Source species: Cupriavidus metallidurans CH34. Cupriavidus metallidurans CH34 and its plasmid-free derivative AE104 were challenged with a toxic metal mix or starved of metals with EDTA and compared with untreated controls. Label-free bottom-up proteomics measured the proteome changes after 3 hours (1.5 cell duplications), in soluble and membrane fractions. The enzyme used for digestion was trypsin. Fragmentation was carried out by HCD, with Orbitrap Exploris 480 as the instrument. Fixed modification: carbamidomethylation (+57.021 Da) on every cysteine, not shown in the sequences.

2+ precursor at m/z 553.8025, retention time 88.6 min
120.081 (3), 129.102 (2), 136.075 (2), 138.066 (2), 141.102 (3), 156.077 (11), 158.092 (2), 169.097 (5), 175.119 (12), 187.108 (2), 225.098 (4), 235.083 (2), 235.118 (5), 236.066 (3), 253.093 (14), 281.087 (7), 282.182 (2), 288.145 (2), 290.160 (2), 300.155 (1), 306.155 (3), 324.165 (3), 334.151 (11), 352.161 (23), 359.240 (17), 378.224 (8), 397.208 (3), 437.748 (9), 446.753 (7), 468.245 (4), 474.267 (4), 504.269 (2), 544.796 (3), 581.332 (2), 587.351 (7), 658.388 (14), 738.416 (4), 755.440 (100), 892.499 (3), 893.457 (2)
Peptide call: VDHPALDAIR
Probability: 99%
Mods: none
Theoretical neutral mass: 1105.5880 Da
Mass error: +2.2 ppm
Bonds covered: 8 of 9
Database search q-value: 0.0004
From protein: ABC transporter, periplasmic substrate-binding protein (Rmet_1211, Q1LP29)
Protein positions: 37-46
Taxon: Cupriavidus metallidurans
Precursor neutral mass: 1105.590 Da
Order not fixed by the main ion series: A8-I9
Ion assignments: [(141.102, "int PA-28"), (158.092, "y1-17"), (169.097, "int PA"), (175.119, "y1"), (187.108, "a2"), (225.098, "int DH-28"), (235.118, "int HP"), (253.093, "int DH"), (282.182, "int PAL"), (300.155, "int ALD"), (306.155, "int HPA"), (324.165, "a3"), (334.151, "b3-18"), (352.161, "b3"), (359.240, "y3"), (378.224, "y7^2+"), (397.208, "int PALD"), (437.748, "y8-18^2+"), (446.753, "y8^2+"), (468.245, "int PALDA"), (474.267, "y4"), (504.269, "y9^2+"), (544.796, "precursor-18^2+"), (581.332, "int PALDAI"), (587.351, "y5"), (658.388, "y6"), (738.416, "y7-17"), (755.440, "y7"), (892.499, "y8")]